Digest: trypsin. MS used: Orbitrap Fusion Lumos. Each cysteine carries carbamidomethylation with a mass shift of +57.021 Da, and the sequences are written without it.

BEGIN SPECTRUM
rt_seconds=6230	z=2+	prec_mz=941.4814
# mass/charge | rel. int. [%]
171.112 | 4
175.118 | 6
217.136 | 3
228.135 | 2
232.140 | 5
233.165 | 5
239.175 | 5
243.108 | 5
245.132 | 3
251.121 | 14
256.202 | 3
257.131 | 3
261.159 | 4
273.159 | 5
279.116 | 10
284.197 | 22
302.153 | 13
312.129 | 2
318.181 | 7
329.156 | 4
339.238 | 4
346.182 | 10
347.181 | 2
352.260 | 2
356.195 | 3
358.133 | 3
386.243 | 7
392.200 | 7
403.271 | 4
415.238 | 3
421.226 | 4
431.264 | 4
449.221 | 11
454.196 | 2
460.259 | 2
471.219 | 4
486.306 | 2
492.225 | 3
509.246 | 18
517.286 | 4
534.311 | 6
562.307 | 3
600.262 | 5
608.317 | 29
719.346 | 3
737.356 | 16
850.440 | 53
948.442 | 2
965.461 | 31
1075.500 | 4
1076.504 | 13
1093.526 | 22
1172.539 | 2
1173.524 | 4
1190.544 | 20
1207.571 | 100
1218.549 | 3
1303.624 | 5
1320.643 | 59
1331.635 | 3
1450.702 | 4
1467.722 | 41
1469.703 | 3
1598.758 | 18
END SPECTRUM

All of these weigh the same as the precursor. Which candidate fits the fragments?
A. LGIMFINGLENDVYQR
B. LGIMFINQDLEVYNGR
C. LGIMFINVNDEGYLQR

Answer: B

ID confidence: 99%
Peak identities: 171.112 -> b2+, 175.118 -> y1+, 217.136 -> int(IM-CO), 228.135 -> int(IN), 232.140 -> y2+, 233.165 -> int(FI-CO), 243.108 -> int(NQ), 245.132 -> int(IM), 251.121 -> int(MF-CO), 256.202 -> a3+, 261.159 -> int(FI), 279.116 -> int(MF), 284.197 -> b3+, 302.153 -> int(GIM), 329.156 -> y3-NH3+, 346.182 -> y3+, 356.195 -> int(INQ), 358.133 -> int(NQD), 392.200 -> int(IMF), 415.238 -> b4+, 449.221 -> int(GIMF), 471.219 -> int(INQD), 492.225 -> y4-NH3+, 509.246 -> y4+, 534.311 -> a5+, 562.307 -> b5+, 608.317 -> y5+, 719.346 -> y6-H2O+, 737.356 -> y6+, 850.440 -> y7+, 948.442 -> y8-NH3+, 965.461 -> y8+, 1076.504 -> y9-NH3+, 1093.526 -> y9+, 1190.544 -> y10-NH3+, 1207.571 -> y10+, 1303.624 -> y11-NH3+, 1320.643 -> y11+, 1450.702 -> y12-NH3+, 1467.722 -> y12+, 1598.758 -> y13+